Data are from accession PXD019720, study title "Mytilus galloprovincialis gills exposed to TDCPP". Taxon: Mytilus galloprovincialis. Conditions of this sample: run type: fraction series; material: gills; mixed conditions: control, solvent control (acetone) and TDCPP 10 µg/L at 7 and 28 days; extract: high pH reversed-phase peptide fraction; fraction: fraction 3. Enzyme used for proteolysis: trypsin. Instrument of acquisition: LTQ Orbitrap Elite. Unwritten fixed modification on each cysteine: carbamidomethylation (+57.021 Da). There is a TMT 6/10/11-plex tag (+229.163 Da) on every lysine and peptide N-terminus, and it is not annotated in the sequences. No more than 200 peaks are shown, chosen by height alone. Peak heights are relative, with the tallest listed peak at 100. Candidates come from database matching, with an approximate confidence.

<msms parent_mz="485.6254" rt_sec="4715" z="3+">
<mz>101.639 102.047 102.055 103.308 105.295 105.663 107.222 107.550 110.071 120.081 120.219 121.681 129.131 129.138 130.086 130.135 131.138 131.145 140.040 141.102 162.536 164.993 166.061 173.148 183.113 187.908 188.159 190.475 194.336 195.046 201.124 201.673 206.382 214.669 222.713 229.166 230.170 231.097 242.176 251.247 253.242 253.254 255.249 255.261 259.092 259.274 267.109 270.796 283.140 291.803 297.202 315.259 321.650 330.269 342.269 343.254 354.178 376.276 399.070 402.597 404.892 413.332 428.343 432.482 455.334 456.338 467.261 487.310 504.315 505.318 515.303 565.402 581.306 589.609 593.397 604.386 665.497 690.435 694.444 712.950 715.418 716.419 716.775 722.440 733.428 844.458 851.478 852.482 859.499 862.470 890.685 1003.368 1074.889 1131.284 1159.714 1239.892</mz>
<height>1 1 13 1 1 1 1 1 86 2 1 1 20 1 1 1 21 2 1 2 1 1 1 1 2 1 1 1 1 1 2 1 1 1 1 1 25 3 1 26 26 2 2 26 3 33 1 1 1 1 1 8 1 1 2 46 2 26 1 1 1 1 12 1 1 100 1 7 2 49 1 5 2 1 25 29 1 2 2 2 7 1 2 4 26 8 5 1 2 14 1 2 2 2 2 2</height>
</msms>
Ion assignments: 102.06 -> imm(E), 110.07 -> imm(H), 129.13 -> reporter ion, 129.14 -> reporter ion, 130.14 -> reporter ion, 131.14 -> reporter ion, 131.15 -> reporter ion, 230.17 -> whole tag, 231.10 -> int. EE-CO, 259.09 -> int. EE, 267.11 -> int. HE, 297.20 -> b3^2, 315.26 -> a1, 343.25 -> b1, 376.28 -> y1, 428.34 -> a2, 456.34 -> b2, 487.31 -> y2-H2O, 505.32 -> y2, 565.40 -> a3, 593.40 -> b3, 604.39 -> y3, 694.44 -> a4, 715.42 -> y4-H2O, 716.42 -> y4-H2O iso1, 722.44 -> b4, 733.43 -> y4, 844.46 -> y5-H2O, 851.48 -> b5, 852.48 -> b5 iso1, 862.47 -> y5
Shortlist:
- LIHEEVEK, 98%
Mods: only the fixed ones; Molecular formula: C60[13C]8H113N13[15N]2O19; Precursor mass error: -0.2 ppm; Share of listed intensity explained: 74%; Backbone bonds with an ion: 7 of 7; Neutral mass: 1453.854 Da; Stretches of unproven order: none